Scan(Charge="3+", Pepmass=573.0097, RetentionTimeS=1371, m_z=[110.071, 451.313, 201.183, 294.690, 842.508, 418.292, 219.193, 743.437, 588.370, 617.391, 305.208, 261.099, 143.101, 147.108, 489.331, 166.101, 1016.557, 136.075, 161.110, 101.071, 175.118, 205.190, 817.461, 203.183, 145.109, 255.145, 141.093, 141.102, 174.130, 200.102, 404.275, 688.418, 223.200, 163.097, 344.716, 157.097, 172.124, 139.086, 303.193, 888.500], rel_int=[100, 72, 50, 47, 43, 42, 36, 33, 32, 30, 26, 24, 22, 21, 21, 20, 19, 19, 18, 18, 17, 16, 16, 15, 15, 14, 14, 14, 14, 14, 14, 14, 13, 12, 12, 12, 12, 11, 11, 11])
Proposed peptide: [iTRAQ8plex]-LAQAEAAGLHK[iTRAQ8plex] (confident)
PTMs: an iTRAQ 8-plex tag on the N-terminus and an iTRAQ 8-plex tag on K11; Formula: C62[13C]14H129N21[15N]2O21; Theoretical neutral mass: 1716.0144 Da; Error: -4.1 ppm; Backbone bonds with an ion: 9 of 10; Order not shown by the fragments: A7-G8
Peak assignments: y(1) 451.313, y(2) 588.370, y(2) 2+ 294.690, b(1) 418.292, b(2) 489.331, b(3) 617.391, b(4) 688.418, b(5) 817.461, b(6) 888.500, b(8) 1016.557, internal AQ 200.102, Q immonium 101.071, H immonium 110.071, intact tag 305.208

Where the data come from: Digestion: trypsin. Instrument = Q Exactive.